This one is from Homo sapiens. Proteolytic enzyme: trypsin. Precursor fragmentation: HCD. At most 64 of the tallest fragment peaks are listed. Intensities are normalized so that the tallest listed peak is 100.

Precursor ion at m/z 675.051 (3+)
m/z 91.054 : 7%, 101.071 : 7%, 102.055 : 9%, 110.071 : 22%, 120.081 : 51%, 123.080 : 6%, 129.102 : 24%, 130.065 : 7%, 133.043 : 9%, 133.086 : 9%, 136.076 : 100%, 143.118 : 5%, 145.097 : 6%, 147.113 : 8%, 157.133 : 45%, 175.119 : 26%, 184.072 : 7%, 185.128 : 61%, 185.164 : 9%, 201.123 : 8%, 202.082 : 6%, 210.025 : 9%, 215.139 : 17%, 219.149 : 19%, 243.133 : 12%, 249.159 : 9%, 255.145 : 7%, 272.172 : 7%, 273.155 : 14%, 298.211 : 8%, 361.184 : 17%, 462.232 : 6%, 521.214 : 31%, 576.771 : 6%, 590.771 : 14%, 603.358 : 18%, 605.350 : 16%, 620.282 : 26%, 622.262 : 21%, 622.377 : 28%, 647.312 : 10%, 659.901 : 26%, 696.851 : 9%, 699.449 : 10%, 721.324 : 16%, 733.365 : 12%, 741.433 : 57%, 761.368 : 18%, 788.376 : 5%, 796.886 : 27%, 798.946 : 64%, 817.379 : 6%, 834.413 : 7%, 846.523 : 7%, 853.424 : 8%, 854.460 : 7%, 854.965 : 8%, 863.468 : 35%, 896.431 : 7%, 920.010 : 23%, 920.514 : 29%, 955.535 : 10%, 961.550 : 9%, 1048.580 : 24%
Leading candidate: LALEN(deam)YITALQAVPPRPR, high, 99%
Mods: deamidation on N5; Formula: C92H151N25O26; Explained intensity: 54%; Bond coverage: 10 of 17; Organism: Homo sapiens; Order not fixed by the main ion series: T8-V13, P14-R16
Fragment matches:
101.07 → imm. Q
102.06 → imm. E
136.08 → imm. Y
157.13 → a2
175.12 → y1
185.13 → b2
215.14 → internal-IT
243.13 → internal-LE
255.15 → y2-NH3
272.17 → y2
298.21 → b3
603.36 → y11++
605.35 → y5-NH3
622.38 → y5
659.90 → y12++
741.43 → y13++
798.95 → y14++
854.46 → y15-H2O++
854.97 → y15-H2O++ isotope
863.47 → y15++
920.01 → y16++
920.51 → y16++ isotope
955.54 → y17++